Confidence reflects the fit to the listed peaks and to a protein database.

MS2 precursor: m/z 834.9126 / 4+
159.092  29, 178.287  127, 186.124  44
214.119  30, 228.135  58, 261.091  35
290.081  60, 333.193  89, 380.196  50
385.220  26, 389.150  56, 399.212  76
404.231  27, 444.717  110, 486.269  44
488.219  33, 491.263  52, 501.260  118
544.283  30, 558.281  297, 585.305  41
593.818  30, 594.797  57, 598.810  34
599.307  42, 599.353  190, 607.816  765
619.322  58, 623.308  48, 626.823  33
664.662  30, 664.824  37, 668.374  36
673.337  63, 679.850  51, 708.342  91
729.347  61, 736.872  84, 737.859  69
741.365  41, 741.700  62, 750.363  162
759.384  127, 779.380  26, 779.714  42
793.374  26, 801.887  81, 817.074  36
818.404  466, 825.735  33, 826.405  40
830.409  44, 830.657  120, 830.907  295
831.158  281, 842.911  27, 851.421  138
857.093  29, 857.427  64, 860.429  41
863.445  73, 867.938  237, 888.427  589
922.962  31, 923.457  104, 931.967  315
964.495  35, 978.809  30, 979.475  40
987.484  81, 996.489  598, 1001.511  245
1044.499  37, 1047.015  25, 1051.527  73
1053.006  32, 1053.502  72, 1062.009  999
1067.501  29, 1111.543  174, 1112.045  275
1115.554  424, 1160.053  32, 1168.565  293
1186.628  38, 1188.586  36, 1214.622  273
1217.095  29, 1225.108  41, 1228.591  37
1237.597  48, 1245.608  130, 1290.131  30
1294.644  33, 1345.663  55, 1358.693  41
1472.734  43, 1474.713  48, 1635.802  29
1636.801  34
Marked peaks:
  333.193 y2
  404.231 y3
  491.263 y4
  619.322 y5
  750.363 y6
  863.445 y7
  964.495 y8
  1051.527 y9
  1188.586 y10
  594.797 y10++
  1245.608 y11
  623.308 y11++
  1358.693 y12
  679.850 y12++
  1472.734 y13
  736.872 y13++
  1635.802 y14
  818.404 y14++
  867.938 y15++
  931.967 y16++
  996.489 y17++
  664.662 y17+++
  1062.009 y18++
  708.342 y18+++
  1111.543 y19++
  741.365 y19+++
  1168.565 y20++
  779.380 y20+++
  1225.108 y21++
  817.074 y21+++
  385.220 b3
  486.269 b4
  599.353 b5
  759.384 b6
  380.196 b6++
  888.427 b7
  444.717 b7++
  1001.511 b8
  501.260 b8++
  1115.554 b9
  558.281 b9++
  1214.622 b10
  607.816 b10++
  1345.663 b11
  673.337 b11++
  1474.713 b12
  737.859 b12++
  801.887 b13++
  851.421 b14++
  1237.597 b21++
  1228.591 y11-NH3
  922.962 y16-H2O++
  923.457 y16-NH3++
  987.484 y17-H2O++
  1053.006 y18-H2O++
  1053.502 y18-NH3++
  1160.053 y20-NH3++
  598.810 b10-H2O++
  599.307 b10-NH3++
  664.824 b11-NH3++
  729.347 b12-NH3++
  793.374 b13-NH3++
  842.911 b14-NH3++
  860.429 a7
  1186.628 a10
  830.409 prec-H2O++++
  830.657 prec-NH3++++
  186.124 internal NV-CO
  214.119 internal NV
  228.135 internal LN
  261.091 internal ME
  290.081 internal C(cam)E
  389.150 internal MEQ
  488.219 internal VMEQ
  159.092 Imm-W
  741.700 y19+++ 13C
  779.714 y20+++ 13C
  830.907 prec-NH3++++ 13C
  831.158 prec-NH3++++ 13C2
  1112.045 y19++ 13C
  1636.801 y14 13C
Ranking: {"RLDTLC(cam)ELNVMEQVYNLGHSTIMQSAWK": 0.99}
Modifications: carbamidomethylation on C6; Elemental formula: C144H230N40O45S3; Share of listed intensity explained: 93%; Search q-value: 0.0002; From protein: Carbonic anhydrase 2 (can, P61517); Species: Escherichia coli; Observed mass: 3335.621 Da

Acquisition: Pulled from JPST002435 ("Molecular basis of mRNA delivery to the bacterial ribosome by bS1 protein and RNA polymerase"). Sample species: Escherichia coli. The digest was prepared with trypsin. Acquired on Orbitrap Fusion Lumos with HCD.